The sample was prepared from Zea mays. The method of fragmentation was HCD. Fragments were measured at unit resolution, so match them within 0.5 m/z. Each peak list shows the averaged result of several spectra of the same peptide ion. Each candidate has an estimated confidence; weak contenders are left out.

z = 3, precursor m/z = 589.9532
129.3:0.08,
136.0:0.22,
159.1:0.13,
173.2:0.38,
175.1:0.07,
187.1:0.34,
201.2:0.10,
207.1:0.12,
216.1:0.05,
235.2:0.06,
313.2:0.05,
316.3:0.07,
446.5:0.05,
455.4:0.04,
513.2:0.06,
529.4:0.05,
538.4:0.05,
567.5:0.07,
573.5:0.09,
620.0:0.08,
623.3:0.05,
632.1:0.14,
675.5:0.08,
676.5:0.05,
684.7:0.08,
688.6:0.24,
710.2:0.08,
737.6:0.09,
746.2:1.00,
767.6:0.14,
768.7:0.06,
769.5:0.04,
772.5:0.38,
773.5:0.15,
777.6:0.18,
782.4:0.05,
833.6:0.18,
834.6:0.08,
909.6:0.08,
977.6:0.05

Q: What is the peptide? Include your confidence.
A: TLWEDDVHPHYVTR (99%)

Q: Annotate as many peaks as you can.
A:
Y immonium: 136.0
W immonium: 159.1
y1: 175.1
a2: 187.1
b3 2+: 201.2
y7-H2O 2+: 446.5
y7 2+: 455.4
y4: 538.4
y10 2+: 620.0
y11 2+: 684.7
b11-H2O 2+: 688.6
y6: 772.5
y6 M+1: 773.5
y12 2+: 777.6
y7: 909.6

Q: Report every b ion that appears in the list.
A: b3.

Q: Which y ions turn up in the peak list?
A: y1, y4, y6, y7, y10, y11 and y12.

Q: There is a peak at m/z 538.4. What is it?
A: The ion y4 gives the peak at m/z 538.4; it corresponds to the last 4 residues (YVTR), charge 1+.